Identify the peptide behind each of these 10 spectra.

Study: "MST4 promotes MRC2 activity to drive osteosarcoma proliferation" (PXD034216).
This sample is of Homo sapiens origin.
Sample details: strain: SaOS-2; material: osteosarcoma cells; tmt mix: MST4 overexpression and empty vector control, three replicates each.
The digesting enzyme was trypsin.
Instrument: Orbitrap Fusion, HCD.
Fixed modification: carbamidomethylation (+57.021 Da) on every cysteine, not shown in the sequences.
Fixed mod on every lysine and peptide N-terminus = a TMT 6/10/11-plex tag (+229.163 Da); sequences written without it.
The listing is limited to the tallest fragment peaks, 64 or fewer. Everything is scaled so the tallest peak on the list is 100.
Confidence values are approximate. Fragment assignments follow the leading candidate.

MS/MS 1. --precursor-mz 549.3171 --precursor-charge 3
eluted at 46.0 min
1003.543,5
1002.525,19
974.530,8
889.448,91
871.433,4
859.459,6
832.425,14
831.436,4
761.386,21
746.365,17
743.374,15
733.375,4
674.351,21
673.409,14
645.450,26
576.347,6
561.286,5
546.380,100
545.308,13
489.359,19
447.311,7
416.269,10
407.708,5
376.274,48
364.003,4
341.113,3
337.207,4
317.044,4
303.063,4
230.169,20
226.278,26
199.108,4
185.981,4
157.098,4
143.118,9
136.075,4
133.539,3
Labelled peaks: 230.169 tag ion, 337.207 y4++, 376.274 y1, 447.311 y2, 561.286 b3, 576.347 y3, 673.409 y4, 746.365 b5, 859.459 b6
Rank 1: EMAQGLLPEAK with an M+1 precursor - near certain
Calculated monoisotopic mass: 1643.9322 Da; Bonds covered: 7 of 10; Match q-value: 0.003; Order not fixed by the main ion series: E1-A3, Q4-G5

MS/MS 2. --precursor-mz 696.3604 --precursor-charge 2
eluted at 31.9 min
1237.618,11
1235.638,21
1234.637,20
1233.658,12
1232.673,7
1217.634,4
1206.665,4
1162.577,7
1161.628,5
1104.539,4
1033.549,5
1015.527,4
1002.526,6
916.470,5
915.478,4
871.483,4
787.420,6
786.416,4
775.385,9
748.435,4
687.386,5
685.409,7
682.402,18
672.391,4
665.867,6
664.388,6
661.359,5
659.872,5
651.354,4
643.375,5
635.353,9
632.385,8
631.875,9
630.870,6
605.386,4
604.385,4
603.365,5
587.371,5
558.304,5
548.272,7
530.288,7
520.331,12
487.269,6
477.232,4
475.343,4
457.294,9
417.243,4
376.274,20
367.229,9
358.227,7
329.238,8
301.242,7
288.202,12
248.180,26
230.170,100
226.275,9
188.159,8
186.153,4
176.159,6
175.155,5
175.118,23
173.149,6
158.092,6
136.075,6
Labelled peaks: 158.092 y1-NH3, 175.118 y1, 230.170 tag ion, 288.202 y2, 417.243 y3, 477.232 b2, 548.272 b3, 661.359 b4, 775.385 b5, 915.478 y8, 1002.526 y9, 1104.539 b8
Rank 1: CSALNAEELR - very likely
Calculated monoisotopic mass: 1390.7078 Da; Bonds covered: 8 of 9; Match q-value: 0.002; Order not fixed by the main ion series: A6-E7

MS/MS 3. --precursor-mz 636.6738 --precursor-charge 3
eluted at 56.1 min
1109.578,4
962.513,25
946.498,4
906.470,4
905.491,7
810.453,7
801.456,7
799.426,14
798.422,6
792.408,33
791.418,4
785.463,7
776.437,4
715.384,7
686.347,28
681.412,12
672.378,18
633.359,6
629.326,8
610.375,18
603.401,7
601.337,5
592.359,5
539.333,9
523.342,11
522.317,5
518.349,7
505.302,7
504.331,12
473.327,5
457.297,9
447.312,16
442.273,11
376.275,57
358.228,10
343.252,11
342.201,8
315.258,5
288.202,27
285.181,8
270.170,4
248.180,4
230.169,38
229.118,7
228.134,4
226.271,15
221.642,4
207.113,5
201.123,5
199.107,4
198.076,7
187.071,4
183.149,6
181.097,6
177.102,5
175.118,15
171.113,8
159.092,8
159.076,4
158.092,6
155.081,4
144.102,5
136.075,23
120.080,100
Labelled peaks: 120.080 imm. F, 136.075 imm. Y, 155.081 internal-GP, 158.092 y1-NH3, 171.113 internal-LG, 175.118 y1, 201.123 internal-DL-CO, 229.118 internal-DL, 230.169 tag ion, 288.202 y2, 315.258 a1, 343.252 b1, 457.297 b2, 592.359 a3, 629.326 y5, 686.347 y6, 792.408 b5, 799.426 y7, 905.491 b6, 946.498 y8, 962.513 b7, 1109.578 b8
Rank 1: INYGDLGFLGPEDLR - near certain
Calculated monoisotopic mass: 1906.9992 Da; Bonds covered: 10 of 14; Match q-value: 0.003; Order not fixed by the main ion series: Y3-D5, P11-D13

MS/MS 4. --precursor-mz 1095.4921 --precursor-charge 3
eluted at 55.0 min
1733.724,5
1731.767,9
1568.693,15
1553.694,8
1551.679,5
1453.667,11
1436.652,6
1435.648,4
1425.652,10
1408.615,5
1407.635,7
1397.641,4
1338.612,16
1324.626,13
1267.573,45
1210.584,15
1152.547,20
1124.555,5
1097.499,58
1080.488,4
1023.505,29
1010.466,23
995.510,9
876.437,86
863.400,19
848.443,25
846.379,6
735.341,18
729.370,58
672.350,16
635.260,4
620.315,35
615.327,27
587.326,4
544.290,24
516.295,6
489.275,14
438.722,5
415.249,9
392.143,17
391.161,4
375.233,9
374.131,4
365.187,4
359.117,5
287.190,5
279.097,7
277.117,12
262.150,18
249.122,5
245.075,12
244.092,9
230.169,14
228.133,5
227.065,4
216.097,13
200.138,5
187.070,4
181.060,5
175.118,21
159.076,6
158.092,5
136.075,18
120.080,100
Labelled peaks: 120.080 imm. F, 136.075 imm. Y, 158.092 y1-NH3, 159.076 internal-AS, 175.118 y1, 187.070 internal-DA, 200.138 internal-NL-CO, 216.097 internal-SQ, 227.065 internal-ED-H2O, 228.133 internal-NL, 230.169 tag ion, 244.092 internal-EN, 245.075 internal-ED, 249.122 internal-FE-CO, 262.150 y2, 277.117 internal-FE, 279.097 internal-YD, 287.190 b1, 359.117 internal-DEN, 374.131 internal-FED-H2O, 375.233 y3, 391.161 internal-FQD, 392.143 internal-FED, 415.249 b2, 489.275 y4, 516.295 a3, 544.290 b3, 615.327 b4, 620.315 y5, 672.350 b5, 729.370 b6, 735.341 y6, 846.379 y7-NH3, 848.443 a7, 863.400 y7, 876.437 b7, 995.510 a8, 1010.466 y8, 1023.505 b8, 1097.499 y9, 1124.555 a9, 1152.547 b9, 1210.584 y10, 1267.573 b10, 1324.626 y11, 1338.612 b11, 1397.641 a12, 1407.635 b12-H2O, 1408.615 b12-NH3, 1425.652 b12, 1435.648 y12-H2O, 1436.652 y12-NH3, 1453.667 y12, 1551.679 y13-NH3, 1553.694 b13, 1568.693 y13, 1731.767 y14
Rank 1: GQEAGGFFEDASQYDENLSFQDMNLSR - near certain
Calculated monoisotopic mass: 3283.4567 Da; Bonds covered: 26 of 26; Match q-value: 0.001; Order not fixed by the main ion series: none

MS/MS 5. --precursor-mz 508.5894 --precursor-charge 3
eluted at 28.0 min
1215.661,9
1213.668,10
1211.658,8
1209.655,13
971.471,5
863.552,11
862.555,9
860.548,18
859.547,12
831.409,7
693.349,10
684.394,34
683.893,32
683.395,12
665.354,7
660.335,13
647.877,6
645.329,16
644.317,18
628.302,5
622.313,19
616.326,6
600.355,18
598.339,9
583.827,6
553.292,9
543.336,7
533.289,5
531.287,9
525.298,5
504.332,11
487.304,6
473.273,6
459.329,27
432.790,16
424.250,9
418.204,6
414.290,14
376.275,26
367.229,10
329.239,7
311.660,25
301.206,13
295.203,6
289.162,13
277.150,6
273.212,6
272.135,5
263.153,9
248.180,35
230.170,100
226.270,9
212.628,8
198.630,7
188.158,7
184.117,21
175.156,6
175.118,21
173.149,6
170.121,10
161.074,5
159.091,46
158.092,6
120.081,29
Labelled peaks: 158.092 y1-NH3, 159.091 imm. W, 175.118 y1, 184.117 b1++, 212.628 b2++, 230.170 tag ion, 272.135 y2-NH3, 277.150 b3++, 289.162 y2, 311.660 b4++, 367.229 b1, 418.204 y3, 424.250 b2, 525.298 a3, 531.287 y4, 553.292 b3, 622.313 b4, 628.302 y5-NH3, 645.329 y5, 665.354 a5, 693.349 b5, 831.409 y6, 971.471 y8
Rank 1: HGES[Dehydrated]AWNLENR - very likely
Calculated monoisotopic mass: 1522.7480 Da; Bonds covered: 10 of 10; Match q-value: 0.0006; Order not fixed by the main ion series: none

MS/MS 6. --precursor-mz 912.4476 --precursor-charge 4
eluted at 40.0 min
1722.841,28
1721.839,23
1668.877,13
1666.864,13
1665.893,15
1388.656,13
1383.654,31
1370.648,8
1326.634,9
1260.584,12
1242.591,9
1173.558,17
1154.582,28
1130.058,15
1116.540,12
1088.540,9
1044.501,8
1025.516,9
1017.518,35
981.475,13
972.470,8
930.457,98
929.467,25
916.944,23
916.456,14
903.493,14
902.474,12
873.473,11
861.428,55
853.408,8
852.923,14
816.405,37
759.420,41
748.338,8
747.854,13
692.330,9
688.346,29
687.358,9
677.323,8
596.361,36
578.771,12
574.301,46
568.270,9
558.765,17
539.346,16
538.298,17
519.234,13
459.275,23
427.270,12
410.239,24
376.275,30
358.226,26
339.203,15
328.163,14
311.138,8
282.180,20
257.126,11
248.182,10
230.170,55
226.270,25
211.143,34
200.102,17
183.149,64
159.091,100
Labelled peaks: 159.091 imm. W, 183.149 internal-PI-CO, 200.102 internal-AQ, 211.143 internal-PI, 230.170 tag ion, 257.126 internal-QQ, 282.180 internal-PIA, 328.163 internal-AQQ, 339.203 internal-QPI, 358.226 b1, 376.275 y1, 410.239 internal-QPIA, 459.275 b2, 538.298 internal-PIAQQ, 539.346 y2, 568.270 internal-PLQGGD, 574.301 b3, 596.361 y3, 688.346 b4, 692.330 y11++, 747.854 y12-NH3++, 759.420 y4, 816.405 b5, 852.923 y14-NH3++, 861.428 y14++, 873.473 y5, 916.456 y15-H2O++, 916.944 y15-NH3++, 930.457 b6, 1017.518 y7, 1088.540 a7, 1116.540 b7, 1130.058 y19++, 1154.582 y8, 1173.558 b8, 1242.591 b9-H2O, 1260.584 b9, 1326.634 y10, 1370.648 b10-H2O, 1383.654 y11, 1388.656 b10, 1721.839 y14, 1722.841 y14 13C
Rank 1: QTN[Deamidated]NQNWGSQPIAQQPLQGGDHSGNYGYK - very likely
Calculated monoisotopic mass: 3645.7602 Da; Bonds covered: 20 of 28; Order not fixed by the main ion series: P11-Q15, P16-Q18, G20-D21, S23-G24

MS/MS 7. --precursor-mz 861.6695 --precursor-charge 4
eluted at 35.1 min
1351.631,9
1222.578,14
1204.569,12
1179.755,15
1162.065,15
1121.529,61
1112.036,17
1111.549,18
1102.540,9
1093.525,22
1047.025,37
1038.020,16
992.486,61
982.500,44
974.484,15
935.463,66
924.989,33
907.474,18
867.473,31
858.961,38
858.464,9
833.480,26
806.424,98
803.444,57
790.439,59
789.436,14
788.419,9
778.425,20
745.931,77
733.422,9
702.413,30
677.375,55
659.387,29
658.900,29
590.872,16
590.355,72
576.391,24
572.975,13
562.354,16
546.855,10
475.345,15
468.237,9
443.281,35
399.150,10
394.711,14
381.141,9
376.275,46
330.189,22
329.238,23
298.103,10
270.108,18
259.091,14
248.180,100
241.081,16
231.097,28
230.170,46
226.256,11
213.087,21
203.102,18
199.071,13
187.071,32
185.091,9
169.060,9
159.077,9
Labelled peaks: 230.170 tag ion, 329.238 b1, 443.281 b2, 562.354 a3, 590.355 b3, 677.375 b4, 778.425 a5, 788.419 b5-H2O, 806.424 b5, 907.474 a6, 935.463 b6, 974.484 b7-H2O, 992.486 b7, 1121.529 b8, 1204.569 b9-H2O, 1222.578 b9, 1351.631 b10
Rank 1: VNFSEEGETEEDDQDSSHSSVTTVKAR with an M+2 precursor - very likely
Calculated monoisotopic mass: 3440.6221 Da; Bonds covered: 10 of 26; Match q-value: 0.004; Order not fixed by the main ion series: E11-R27

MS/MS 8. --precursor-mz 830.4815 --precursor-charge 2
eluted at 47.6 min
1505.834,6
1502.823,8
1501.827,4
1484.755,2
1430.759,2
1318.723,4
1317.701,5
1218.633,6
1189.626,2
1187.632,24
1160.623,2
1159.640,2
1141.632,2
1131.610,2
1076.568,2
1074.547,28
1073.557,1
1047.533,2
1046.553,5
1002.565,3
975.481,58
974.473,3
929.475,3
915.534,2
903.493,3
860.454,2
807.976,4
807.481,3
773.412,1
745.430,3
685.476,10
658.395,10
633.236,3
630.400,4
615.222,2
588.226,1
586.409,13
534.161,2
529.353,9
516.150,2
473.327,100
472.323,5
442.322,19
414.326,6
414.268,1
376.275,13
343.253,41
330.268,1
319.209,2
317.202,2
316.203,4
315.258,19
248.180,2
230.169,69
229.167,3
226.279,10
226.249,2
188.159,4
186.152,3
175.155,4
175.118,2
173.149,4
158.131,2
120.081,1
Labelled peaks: 230.169 tag ion, 315.258 a1, 343.253 b1, 376.275 y1, 414.326 a2, 442.322 b2, 473.327 y2, 529.353 b3, 586.409 y3, 630.400 a4, 658.395 b4, 685.476 y4, 745.430 b5, 860.454 b6, 915.534 y6, 975.481 b7, 1002.565 y7, 1046.553 a8, 1074.547 b8, 1131.610 y8, 1159.640 a9, 1187.632 b9, 1218.633 y9, 1317.701 y10
Rank 1: LVSESS[Formyl]DVLPK - very likely
Calculated monoisotopic mass: 1658.9496 Da; Bonds covered: 10 of 10; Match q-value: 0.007; Order not fixed by the main ion series: none

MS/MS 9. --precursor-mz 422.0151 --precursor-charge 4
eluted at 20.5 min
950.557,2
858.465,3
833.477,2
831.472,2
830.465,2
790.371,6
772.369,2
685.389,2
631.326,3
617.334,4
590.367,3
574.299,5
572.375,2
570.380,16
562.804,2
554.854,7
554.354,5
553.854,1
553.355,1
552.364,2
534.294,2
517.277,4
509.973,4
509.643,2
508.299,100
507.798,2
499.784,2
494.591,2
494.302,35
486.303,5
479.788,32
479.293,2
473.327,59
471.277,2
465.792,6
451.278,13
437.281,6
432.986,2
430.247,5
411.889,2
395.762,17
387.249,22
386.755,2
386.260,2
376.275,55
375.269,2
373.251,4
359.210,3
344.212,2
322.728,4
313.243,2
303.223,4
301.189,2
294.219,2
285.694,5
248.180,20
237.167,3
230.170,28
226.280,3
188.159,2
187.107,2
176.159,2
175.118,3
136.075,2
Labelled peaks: 230.170 tag ion, 237.167 y2++, 285.694 y3++, 294.219 b1++, 322.728 b2++, 376.275 y1, 387.249 b3++, 451.278 b4++, 471.277 b5-NH3++, 473.327 y2, 479.788 b5++, 499.784 b6-NH3++, 508.299 b6++, 553.355 y3-NH3, 554.354 y3-NH3 13C, 570.380 y3
Rank 1: KGEQGGPPPK with an M+3 precursor - very likely
Calculated monoisotopic mass: 1681.0131 Da; Bonds covered: 9 of 9; Order not fixed by the main ion series: none

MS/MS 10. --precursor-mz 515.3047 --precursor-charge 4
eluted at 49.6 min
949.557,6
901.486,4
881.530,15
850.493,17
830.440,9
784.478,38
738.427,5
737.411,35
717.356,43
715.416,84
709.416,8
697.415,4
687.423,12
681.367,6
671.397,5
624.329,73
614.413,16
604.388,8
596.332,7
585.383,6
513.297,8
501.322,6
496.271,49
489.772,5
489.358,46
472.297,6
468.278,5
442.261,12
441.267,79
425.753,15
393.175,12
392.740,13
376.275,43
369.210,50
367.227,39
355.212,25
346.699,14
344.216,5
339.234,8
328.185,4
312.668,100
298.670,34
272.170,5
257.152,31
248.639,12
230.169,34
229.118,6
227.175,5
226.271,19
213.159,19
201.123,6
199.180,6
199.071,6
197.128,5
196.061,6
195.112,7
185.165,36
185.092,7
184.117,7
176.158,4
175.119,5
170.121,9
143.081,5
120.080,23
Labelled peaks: 184.117 b1++, 185.165 internal-LV-CO, 195.112 internal-PP, 199.071 internal-T[Dehydrated]D, 199.180 internal-IL-CO, 201.123 internal-LD-CO, 213.159 internal-LV, 227.175 internal-IL, 229.118 internal-LD, 230.169 tag ion, 248.639 b2++, 312.668 b3++, 328.185 internal-VLD, 339.234 a1, 344.216 y4++, 367.227 b1, 369.210 b4++, 376.275 y1, 392.740 y5++, 393.175 internal-DPPT[Dehydrated], 425.753 b5++, 441.267 y6++, 468.278 a2, 489.358 y2, 489.772 y7-H2O++, 496.271 b2, 596.332 a3, 604.388 y3, 624.329 b3, 687.423 y4, 709.416 y11-NH3++, 737.411 b4, 784.478 y5, 850.493 b5, 881.530 y6, 949.557 b6
Rank 1: HEQILVLDPPT[Dehydrated]DLK - very likely
Calculated monoisotopic mass: 2057.1927 Da; Bonds covered: 12 of 13; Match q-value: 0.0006; Order not fixed by the main ion series: L7-D8